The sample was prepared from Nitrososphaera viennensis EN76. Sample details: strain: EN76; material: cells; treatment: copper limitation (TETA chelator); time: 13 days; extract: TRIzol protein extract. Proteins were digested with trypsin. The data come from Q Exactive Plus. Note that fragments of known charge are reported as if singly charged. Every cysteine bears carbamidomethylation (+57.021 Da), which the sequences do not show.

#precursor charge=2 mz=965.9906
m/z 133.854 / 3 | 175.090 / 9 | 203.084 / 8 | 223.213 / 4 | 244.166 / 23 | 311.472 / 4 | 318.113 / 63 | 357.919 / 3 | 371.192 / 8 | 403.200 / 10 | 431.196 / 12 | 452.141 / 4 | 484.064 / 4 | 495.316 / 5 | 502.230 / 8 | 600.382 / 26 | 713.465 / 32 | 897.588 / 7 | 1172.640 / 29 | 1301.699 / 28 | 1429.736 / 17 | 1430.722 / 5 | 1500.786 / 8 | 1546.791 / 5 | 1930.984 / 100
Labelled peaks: [(244.166, "y2 +PK"), (600.382, "y5 +SRL"), (713.465, "y6 +I"), (897.588, "y8 +AI"), (1172.640, "y10 +CD"), (1301.699, "y11 +E"), (1429.736, "y12 +Q"), (1500.786, "y13 +A"), (203.084, "b2 +AM"), (318.113, "b3 +D"), (431.196, "b4 +L"), (502.230, "b5 +A"), (175.090, "a2"), (403.200, "a4")]
Putative IDs:
- AMDLAQECDAIISRLPK, 0.99
Modified residues: only the fixed ones
Calculated monoisotopic mass: 1929.9652 Da
Explained intensity: 66%
Backbone bonds with an ion: 10 of 16
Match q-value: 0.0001
Taxon: Nitrososphaera viennensis